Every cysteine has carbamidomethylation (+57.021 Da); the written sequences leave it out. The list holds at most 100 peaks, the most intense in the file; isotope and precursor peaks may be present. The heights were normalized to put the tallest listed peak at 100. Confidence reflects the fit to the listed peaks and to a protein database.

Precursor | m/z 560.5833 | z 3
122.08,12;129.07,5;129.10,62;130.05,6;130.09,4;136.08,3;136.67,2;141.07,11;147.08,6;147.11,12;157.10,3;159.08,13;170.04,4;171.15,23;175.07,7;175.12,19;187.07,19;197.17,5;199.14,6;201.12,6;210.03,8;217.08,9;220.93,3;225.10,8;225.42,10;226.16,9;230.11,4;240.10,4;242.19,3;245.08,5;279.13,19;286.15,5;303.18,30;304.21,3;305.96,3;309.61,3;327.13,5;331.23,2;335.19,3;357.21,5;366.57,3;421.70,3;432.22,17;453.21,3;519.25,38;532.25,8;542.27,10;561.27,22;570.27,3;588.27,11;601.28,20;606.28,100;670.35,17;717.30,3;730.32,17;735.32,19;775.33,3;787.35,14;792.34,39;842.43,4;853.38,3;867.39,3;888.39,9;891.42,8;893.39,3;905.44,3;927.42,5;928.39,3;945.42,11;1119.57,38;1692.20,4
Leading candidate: KLDEDEGTGESSEQR
Probability: 0.99
Other possibilities: nothing close
Molecular formula: C65H106N20O32
Monoisotopic mass: 1678.7282 Da
Protein match: U3 small nucleolar RNA-associated protein 9 (UTP9, P38882)
Residues: 83-97
Species: Saccharomyces cerevisiae
Fragment assignments: 175.12 y1+ +R, 303.18 y2+ +Q, 432.22 y3+ +E, 519.25 y4+ +S, 606.28 y5+ +S, 735.32 y6+ +E, 792.34 y7+ +G, 893.39 y8+ +T, 242.19 b2+ +KL, 357.21 b3+ +D, 601.28 b5+ +ED, 730.32 b6+ +E, 787.35 b7+ +G, 888.39 b8+ +T, 945.42 b9+ +G, 286.15 y2-NH3+, 588.27 y5-H2O+, 928.39 b9-NH3+, 141.07 internal-GT-H2O, 147.08 internal-SS-CO, 159.08 internal-GT, 175.07 internal-SS, 187.07 internal-EG, 217.08 internal-ES, 245.08 internal-DE

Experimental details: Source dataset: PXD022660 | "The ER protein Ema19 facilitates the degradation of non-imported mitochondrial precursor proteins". Organisms in this study: Chlamydomonas reinhardtii and Saccharomyces cerevisiae. The sample: material: cell lysate; medium: full medium with 2% glucose; extract: GFP-Trap co-immunoprecipitation, on-bead tryptic digest. Proteolysis: trypsin. Note that the instrument was Q Exactive HF. Multiply charged fragments may be listed at their singly charged m/z, since the data were charge-deconvoluted.